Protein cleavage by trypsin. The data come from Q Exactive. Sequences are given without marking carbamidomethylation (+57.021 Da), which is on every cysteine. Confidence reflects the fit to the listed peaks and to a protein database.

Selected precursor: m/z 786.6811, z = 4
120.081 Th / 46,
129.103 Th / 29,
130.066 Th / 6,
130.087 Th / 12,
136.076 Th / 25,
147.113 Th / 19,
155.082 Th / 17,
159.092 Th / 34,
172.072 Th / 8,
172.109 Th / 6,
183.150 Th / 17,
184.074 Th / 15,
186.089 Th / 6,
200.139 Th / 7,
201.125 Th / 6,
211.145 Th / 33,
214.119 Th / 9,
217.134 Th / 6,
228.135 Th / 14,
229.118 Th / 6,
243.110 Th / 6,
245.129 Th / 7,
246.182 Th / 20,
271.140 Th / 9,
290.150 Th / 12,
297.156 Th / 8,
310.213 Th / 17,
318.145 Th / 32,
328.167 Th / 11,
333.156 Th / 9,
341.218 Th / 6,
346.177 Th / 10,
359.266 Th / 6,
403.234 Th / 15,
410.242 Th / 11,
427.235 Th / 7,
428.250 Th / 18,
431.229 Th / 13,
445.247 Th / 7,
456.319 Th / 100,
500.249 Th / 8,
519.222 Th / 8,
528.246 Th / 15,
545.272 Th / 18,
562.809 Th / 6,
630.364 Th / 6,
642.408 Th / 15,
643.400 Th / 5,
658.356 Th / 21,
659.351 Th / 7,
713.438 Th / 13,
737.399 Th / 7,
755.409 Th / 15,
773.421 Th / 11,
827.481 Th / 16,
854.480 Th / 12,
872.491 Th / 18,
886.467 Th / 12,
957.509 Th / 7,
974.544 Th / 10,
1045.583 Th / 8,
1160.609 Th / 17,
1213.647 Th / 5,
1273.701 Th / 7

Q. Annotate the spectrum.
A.
  147.113 y1 +K
  246.182 y2 +V
  359.266 y3 +L
  456.319 y4 +P
  642.408 y5 +W
  713.438 y6 +A
  827.481 y7 +N
  974.544 y8 +F
  1045.583 y9 +A
  1160.609 y10 +D
  1273.701 y11 +L
  428.250 b4
  773.421 b7 +PFT
  872.491 b8 +V
  1213.647 b12
  129.103 y1-18
  130.087 y1-17
  957.509 y8-17
  297.156 b3-18
  410.242 b4-18
  755.409 b7-18
  854.480 b8-18
  562.809 b11-18^2+
  155.082 int PG
  172.072 int NG
  183.150 int LP-28
  186.089 int NA
  200.139 int IN-28
  201.125 int TV
  211.145 int LP
  214.119 int VN
  217.134 int PF-28
  228.135 int IN
  229.118 int LD
  243.110 int NGA
  245.129 int PF
  271.140 int VNG
  310.213 int PLV
  318.145 int PGY
  328.167 int PFT-18
  333.156 int AFN
  341.218 int INL
  346.177 int PFT
  431.229 int PGYI
  445.247 int PFTV
  545.272 int PGYIN
  658.356 int PFTVVN
  120.081 F immonium
  136.076 Y immonium
  159.092 W immonium

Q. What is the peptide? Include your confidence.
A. EGKLPFTVVNGAPGYINLLDAFNAWPLVK (prob. 99%)

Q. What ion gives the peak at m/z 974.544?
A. Identity of m/z 974.544: y8 - the last 8 residues (FNAWPLVK), charge 1+.